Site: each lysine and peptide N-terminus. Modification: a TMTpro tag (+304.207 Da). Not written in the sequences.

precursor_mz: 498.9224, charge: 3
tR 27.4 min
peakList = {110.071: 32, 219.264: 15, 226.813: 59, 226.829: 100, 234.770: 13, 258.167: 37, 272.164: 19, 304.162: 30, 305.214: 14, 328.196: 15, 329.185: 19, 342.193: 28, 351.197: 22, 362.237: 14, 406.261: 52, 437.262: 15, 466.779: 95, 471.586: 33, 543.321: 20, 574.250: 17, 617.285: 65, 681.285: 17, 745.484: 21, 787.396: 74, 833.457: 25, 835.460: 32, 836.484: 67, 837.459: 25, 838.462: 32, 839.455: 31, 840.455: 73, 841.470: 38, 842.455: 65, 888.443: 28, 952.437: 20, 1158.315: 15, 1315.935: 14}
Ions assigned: {"y2 +ER": 304.16, "y5 +TM(ox)E": 681.29, "y8 +TGI": 952.44, "b1 +T": 406.26, "b2 +H": 543.32, "b2++": 272.16, "b4++ +TG": 351.20, "y5-CH4SO": 617.29, "y7-CH4SO": 787.40, "y8-CH4SO": 888.44, "b4-H2O++": 342.19, "H immonium": 110.07, "whole tag": 305.21}
Leading candidate: THTGITM(ox)EER
Reliability: 0.99
Mods: oxidation on M7; Calculated mass: 1493.7469 Da; Intensity explained: 33%; From protein: protein-glutamate O-methyltransferase (B9G79_05095, A0A1Z3N693); Organism: Bdellovibrio bacteriovorus; Order not fixed by the main ion series: T3-G4, T6-E8, E9-R10

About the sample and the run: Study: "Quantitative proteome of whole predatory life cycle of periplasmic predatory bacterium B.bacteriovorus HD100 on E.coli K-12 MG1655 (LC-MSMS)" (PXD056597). Species sampled: Bdellovibrio bacteriovorus HD100. The sample: strain: HD100 and K-12 MG1655; material: cell pellet; genotype: wild type; medium: Ca/HEPES buffer. Proteins were subjected to digestion with trypsin. These spectra were measured on Orbitrap Fusion Lumos.